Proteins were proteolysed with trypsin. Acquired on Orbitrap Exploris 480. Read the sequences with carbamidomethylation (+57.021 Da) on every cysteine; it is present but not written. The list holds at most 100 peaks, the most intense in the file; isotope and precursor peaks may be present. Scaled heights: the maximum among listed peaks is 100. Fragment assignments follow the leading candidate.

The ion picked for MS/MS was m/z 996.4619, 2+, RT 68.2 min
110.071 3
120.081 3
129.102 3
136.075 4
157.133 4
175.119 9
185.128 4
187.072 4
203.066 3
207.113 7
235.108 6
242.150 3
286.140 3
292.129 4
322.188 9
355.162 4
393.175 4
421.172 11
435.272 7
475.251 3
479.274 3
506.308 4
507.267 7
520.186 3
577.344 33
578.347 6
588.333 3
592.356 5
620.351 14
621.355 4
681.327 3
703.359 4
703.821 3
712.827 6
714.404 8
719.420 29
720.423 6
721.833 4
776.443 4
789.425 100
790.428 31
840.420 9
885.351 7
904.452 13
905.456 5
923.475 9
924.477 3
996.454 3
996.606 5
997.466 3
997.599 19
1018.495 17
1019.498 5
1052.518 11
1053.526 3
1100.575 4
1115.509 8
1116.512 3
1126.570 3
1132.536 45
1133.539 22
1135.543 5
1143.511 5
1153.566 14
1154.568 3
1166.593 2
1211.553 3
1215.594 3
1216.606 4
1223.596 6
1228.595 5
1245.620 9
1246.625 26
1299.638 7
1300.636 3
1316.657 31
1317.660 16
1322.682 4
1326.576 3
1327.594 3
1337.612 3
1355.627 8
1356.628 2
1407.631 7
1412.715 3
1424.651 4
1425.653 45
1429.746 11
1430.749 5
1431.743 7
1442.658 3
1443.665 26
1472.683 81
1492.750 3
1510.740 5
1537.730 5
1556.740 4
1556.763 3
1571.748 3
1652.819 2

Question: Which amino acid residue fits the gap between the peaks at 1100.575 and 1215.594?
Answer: A gap of 115.019 fits aspartate (D), residue mass 115.027.

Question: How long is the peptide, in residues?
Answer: A total of 18 residues.

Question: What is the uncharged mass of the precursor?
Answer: Take the m/z, subtract 1.00728, multiply what remains by 2, and you get 1990.909 Da.

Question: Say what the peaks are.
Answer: immonium H = 110.07 | immonium F = 120.08 | y1-H2O = 129.10 | a2 = 207.11 | b2 = 235.11 | b3 = 292.13 | a4 = 393.18 | b4 = 421.17 | y5 = 475.25 | y6 = 588.33 | y7 = 703.36 | y8 = 840.42 | y10 = 1100.58 | y11 = 1215.59 | y11 isotope = 1216.61 | y13 = 1472.68 | y14 = 1571.75

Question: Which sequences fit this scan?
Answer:
1. SFGEVPCDFLHDIGGVDK (firm)

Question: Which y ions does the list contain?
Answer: y5, y6, y7, y8, y10, y11, y13 and y14.